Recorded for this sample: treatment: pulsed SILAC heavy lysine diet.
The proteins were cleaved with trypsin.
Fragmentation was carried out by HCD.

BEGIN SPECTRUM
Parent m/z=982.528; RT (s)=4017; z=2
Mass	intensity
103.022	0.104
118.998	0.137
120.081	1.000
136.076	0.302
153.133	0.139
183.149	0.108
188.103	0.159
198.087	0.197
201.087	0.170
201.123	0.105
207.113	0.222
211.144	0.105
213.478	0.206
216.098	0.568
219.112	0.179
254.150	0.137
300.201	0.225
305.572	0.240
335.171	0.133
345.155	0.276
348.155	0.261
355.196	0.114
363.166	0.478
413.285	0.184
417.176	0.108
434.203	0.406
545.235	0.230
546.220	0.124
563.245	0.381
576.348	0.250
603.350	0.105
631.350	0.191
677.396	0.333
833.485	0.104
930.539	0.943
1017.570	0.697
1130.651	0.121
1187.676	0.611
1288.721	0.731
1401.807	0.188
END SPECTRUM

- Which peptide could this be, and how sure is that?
  NTFAEITGLSPGVTYLFK[+6.0201] (confidence 99%)

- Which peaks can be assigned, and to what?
  120.081 → imm(F)
136.076 → imm(Y)
153.133 → y1
188.103 → a2
198.087 → b2-H2O
201.087 → int(AE)
201.123 → int(LS)
216.098 → b2
219.112 → int(FA)
254.150 → int(PGV)
300.201 → y2
335.171 → a3
345.155 → b3-H2O
348.155 → int(FAE)
355.196 → int(GLSP)
363.166 → b3
413.285 → y3
417.176 → b4-NH3
434.203 → b4
545.235 → b5-H2O
546.220 → b5-NH3
563.245 → b5
576.348 → y4
677.396 → y5
833.485 → y7
930.539 → y8
1017.570 → y9
1130.651 → y10
1187.676 → y11
1288.721 → y12
1401.807 → y13

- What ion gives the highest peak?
  The peak at m/z 120.081 comes from imm(F), that is, the immonium ion of phenylalanine.

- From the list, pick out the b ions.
  b2, b3, b4 and b5.